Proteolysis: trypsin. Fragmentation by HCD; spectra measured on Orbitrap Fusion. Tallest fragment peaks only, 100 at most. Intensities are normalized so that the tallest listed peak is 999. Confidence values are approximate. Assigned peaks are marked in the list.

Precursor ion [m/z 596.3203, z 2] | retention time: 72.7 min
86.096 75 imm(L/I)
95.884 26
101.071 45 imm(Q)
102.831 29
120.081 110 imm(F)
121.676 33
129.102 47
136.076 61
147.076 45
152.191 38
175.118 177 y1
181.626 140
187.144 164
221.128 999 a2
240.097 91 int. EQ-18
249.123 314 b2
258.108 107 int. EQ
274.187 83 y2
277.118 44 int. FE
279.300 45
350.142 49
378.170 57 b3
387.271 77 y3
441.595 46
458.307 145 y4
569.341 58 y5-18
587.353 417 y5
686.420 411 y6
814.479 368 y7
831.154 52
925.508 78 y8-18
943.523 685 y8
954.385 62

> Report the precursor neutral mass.
Mass (neutral) 1190.626 Da, computed as (m/z − 1.00728) × 2.

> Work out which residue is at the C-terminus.
R (arginine).

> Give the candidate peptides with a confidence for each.
TFEQVEAIVR
P(correct): 99%

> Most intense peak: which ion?
m/z 221.128: a2, the first 2 residues (TF), charge 1+, minus CO.

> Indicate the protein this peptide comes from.
CHD3-type chromatin-remodeling factor PICKLE (PKL, Q9S775), residues 35 to 44; it is shared, with other genes numbering 4.